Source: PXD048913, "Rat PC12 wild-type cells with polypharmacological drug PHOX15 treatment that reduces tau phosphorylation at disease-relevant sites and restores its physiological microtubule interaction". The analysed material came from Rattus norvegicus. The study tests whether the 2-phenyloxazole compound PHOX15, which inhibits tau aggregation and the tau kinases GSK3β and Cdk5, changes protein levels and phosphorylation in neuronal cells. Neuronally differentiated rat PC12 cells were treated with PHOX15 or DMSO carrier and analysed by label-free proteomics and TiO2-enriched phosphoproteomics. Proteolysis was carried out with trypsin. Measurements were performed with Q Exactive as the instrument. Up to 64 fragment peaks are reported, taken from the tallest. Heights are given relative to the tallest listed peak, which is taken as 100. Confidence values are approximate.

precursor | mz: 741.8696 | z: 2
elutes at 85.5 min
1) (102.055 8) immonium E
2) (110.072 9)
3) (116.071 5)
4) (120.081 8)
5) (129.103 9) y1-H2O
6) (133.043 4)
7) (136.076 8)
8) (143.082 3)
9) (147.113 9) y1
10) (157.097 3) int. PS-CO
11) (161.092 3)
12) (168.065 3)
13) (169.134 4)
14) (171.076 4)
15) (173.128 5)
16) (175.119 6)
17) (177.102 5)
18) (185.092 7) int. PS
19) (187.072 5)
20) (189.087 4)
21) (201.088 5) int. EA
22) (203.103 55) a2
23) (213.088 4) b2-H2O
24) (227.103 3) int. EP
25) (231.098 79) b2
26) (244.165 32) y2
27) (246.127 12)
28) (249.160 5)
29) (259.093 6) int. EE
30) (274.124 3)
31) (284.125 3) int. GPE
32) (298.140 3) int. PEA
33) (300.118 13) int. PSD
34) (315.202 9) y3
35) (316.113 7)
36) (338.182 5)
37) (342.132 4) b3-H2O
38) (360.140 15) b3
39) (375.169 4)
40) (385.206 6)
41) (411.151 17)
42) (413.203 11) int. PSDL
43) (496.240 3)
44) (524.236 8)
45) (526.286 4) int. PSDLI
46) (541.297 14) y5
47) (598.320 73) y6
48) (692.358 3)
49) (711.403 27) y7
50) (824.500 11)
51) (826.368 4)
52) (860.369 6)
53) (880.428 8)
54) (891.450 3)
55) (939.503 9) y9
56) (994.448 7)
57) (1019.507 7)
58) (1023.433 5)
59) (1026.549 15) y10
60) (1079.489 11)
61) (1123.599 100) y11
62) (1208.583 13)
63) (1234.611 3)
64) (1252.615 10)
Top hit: TEEPSDLIGPEAPK (confidence 99%)
Error: -0.2 ppm
Bond coverage: 10 of 13
Protein match: NF-kappa-B-activating protein (Nkap, Q4V7C9)
Residues the ladder does not order: T1-E2, D6-L7, P10-E11